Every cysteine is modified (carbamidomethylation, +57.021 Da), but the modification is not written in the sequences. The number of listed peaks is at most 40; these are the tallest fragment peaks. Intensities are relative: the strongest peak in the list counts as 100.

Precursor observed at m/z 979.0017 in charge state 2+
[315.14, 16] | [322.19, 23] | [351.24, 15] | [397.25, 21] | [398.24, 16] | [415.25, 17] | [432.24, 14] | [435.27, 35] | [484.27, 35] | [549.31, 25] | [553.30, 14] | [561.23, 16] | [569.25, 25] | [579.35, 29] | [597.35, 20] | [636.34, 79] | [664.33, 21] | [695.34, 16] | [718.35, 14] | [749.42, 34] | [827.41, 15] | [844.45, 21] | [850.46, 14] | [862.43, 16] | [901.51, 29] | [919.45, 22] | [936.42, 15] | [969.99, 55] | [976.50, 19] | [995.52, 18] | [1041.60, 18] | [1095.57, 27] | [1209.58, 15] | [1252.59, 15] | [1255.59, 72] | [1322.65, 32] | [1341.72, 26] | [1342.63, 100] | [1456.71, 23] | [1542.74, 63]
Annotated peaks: y2+ = 322.19 | y3+ = 435.27 | y4+ = 549.31 | y5+ = 636.34 | y6+ = 749.42 | y9+ = 1095.57 | y10+ = 1255.59 | y11+ = 1342.63 | y13+ = 1542.74 | b4+ = 415.25 | b8+ = 862.43 | y8-H2O+ = 976.50 | b4-H2O+ = 397.25 | b5-H2O+ = 484.27 | b6-H2O+ = 597.35 | p-H2O++ = 969.99
Rank 1: VTTLSLSCTNMLSNLFR
Confidence: secure
Modifications: only the fixed ones
Chemical formula: C83H141N23O27S2
Theoretical neutral mass: 1955.9809 Da
Mass error: +4.1 ppm
Share of listed intensity explained: 58%
Observed mass: 1955.989 Da

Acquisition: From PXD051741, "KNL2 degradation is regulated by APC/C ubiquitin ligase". Sampled organism(s): Arabidopsis thaliana. Experimental condition: extract: IgG bead affinity purification, in-gel tryptic digest. The digestion used trypsin. Which instrument? maXis.